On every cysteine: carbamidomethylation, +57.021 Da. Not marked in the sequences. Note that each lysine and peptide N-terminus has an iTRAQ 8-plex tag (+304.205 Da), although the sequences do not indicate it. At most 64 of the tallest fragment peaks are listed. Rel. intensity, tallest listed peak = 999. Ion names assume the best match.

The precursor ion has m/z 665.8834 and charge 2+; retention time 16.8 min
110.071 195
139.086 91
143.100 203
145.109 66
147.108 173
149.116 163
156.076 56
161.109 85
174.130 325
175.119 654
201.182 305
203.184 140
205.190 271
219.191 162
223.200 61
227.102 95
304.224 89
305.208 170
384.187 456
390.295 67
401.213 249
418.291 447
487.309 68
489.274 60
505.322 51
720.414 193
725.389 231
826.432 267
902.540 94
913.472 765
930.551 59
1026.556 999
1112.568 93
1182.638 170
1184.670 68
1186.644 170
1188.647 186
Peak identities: 175.119 is y1; 227.102 is PE internal; 305.208 is whole tag; 384.187 is y3-NH3; 390.295 is a1; 401.213 is y3; 418.291 is b1; 487.309 is b2-H2O; 505.322 is b2; 720.414 is b5; 725.389 is y7; 826.432 is y8; 913.472 is y9; 930.551 is b7
Best hit: LSTGGPLPER
Assignment confidence: 99%
Formula: C51[13C]7H99N16[15N]O18; Mass error: -2.8 ppm; Explained intensity: 47%; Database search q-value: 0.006; Source protein: Pancreatic elastase (Ela2, B2ZA47); Location: 163-172; Species: Ctenopharyngodon idella; Residues whose order the peaks leave open: P6-L7, P8-E9

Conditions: Digestion of the proteins employed trypsin. Spectra from Q Exactive.